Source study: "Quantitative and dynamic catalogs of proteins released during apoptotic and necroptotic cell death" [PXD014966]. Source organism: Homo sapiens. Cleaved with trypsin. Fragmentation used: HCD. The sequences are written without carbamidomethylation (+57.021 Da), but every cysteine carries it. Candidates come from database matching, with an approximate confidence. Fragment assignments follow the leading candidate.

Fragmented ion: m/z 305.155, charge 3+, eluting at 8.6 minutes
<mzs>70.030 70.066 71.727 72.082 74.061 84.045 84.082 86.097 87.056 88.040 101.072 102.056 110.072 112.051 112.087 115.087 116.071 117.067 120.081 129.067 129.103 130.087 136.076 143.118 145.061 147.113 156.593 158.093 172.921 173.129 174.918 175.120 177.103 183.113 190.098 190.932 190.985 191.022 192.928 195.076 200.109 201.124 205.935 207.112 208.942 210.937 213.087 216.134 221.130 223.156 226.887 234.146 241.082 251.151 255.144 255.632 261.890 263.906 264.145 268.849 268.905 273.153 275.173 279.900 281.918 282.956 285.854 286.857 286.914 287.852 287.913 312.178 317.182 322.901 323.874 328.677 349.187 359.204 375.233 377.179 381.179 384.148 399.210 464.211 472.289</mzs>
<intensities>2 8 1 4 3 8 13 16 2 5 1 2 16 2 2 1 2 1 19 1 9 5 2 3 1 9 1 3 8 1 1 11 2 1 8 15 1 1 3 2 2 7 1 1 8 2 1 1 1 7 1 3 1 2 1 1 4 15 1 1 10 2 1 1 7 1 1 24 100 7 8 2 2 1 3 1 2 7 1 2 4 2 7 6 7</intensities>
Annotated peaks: 175.120 -> y1, 312.178 -> y2, 156.593 -> y2 2+, 399.210 -> y3, 200.109 -> y3 2+, 328.677 -> y6 2+, 158.093 -> y1-NH3, 241.082 -> b2-NH3, 384.148 -> b4-H2O, 101.072 -> a1, 84.045 -> imm(E-H2O), 86.097 -> imm(L/I), 102.056 -> imm(E), 110.072 -> imm(H), 112.087 -> imm(R-NH3)
Peptide matches:
- QESGISHR [85%]
- other [15%]
Mods: none | Calculated mass: 912.4413 Da | Matched intensity: 16% | Measured neutral mass: 912.443 Da | Order not fixed by the main ion series: Q1-E2, S3-I5